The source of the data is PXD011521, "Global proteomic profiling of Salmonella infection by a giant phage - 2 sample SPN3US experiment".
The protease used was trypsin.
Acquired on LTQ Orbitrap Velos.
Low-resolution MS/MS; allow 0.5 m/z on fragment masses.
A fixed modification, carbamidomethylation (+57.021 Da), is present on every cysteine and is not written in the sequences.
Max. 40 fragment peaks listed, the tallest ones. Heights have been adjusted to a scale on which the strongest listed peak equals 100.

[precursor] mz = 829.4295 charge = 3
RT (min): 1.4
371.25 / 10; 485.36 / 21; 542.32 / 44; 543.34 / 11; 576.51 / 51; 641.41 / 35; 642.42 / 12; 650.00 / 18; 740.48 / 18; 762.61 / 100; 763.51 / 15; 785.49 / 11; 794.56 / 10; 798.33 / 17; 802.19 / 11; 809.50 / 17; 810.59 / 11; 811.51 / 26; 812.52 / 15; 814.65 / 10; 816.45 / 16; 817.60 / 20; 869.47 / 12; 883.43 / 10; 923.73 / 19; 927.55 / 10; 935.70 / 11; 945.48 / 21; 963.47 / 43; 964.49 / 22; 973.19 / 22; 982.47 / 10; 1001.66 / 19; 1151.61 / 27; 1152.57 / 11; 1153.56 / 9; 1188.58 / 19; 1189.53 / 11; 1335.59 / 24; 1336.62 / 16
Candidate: IATTVMQAFPGAFPNAEVVGNPVR, 90%
Formula: C112H176N30O32S; Mass error: -4.9 ppm; Neutral mass: 2485.267 Da; Order taken from the database: I1-M6, Q7-A8, P10-A12, P14-A16, P22-R24
Peak assignments: 371.25 [y(3)]; 485.36 [y(4)]; 542.32 [y(5)]; 543.34 [y(5) isotope]; 576.51 [y(11)++]; 641.41 [y(6)]; 642.42 [y(6) isotope]; 650.00 [y(12)++]; 740.48 [y(7)]; 762.61 [y(15)++]; 798.33 [b(8)-H2O]; 809.50 [b(16)++]; 816.45 [b(8)]; 869.47 [y(8)]; 923.73 [b(18)++]; 935.70 [y(18)++]; 945.48 [b(9)-H2O]; 963.47 [b(9)]; 964.49 [b(9) isotope]; 973.19 [b(19)++]; 1001.66 [b(20)++]; 1151.61 [y(11)]; 1152.57 [y(11) isotope]; 1188.58 [b(12)]; 1189.53 [b(12) isotope]; 1335.59 [b(13)]; 1336.62 [b(13) isotope]